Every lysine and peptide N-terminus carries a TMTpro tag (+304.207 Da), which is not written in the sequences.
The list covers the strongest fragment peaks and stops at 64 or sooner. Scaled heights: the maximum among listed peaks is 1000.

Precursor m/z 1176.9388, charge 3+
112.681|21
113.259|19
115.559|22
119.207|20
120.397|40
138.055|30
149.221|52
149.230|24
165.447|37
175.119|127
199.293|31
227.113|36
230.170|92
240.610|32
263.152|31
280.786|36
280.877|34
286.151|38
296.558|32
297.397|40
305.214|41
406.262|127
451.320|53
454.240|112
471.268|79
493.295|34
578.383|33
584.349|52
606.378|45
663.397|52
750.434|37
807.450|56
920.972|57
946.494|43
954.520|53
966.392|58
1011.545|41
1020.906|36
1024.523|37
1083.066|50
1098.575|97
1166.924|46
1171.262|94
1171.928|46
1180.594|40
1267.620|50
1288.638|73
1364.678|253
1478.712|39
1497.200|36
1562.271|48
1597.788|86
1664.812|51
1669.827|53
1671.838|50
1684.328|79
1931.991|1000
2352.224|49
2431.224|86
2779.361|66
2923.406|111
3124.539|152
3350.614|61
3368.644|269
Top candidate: TSLGSGFGSPSVTDSRPLNPSAYSSSTLPAQR
Certainty: 0.99
Modifications: only the fixed ones | Molecular formula: C145[13C]7H243N41[15N]2O53 | Calculated mass: 3527.7817 Da | Bond coverage: 19 of 31 | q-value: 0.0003 | Source protein: Plakophilin-4 (Pkp4, Q68FH0) | Organism: Mus musculus | Observed mass: 3527.795 Da
Fragment annotation:
- 175.119: y1
- 286.151: y2-NH3
- 305.214: tag ion
- 406.262: b1
- 454.240: y4-NH3
- 471.268: y4
- 493.295: b2
- 578.383: a3
- 584.349: y5
- 606.378: b3
- 663.397: b4
- 750.434: b5
- 807.450: b6
- 920.972: b16++
- 946.494: y9
- 954.520: b7
- 1011.545: b8
- 1083.066: b19++
- 1098.575: b9
- 1171.262: prec-NH3+++
- 1180.594: y11
- 1267.620: y12
- 1364.678: y13
- 1478.712: y14
- 1562.271: y31++
- 1597.788: b14
- 1671.838: y16-NH3
- 1931.991: y18
- 2431.224: y23
- 2779.361: y27
- 2923.406: y29

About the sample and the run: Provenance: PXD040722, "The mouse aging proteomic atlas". Source organism: Mus musculus. The sample: strain: C57BL/6J; genotype: wild type; mixed in run: ages 6, 15, 24 and 30 months. Proteolytic enzyme: trypsin. Source instrument: Orbitrap Fusion Lumos.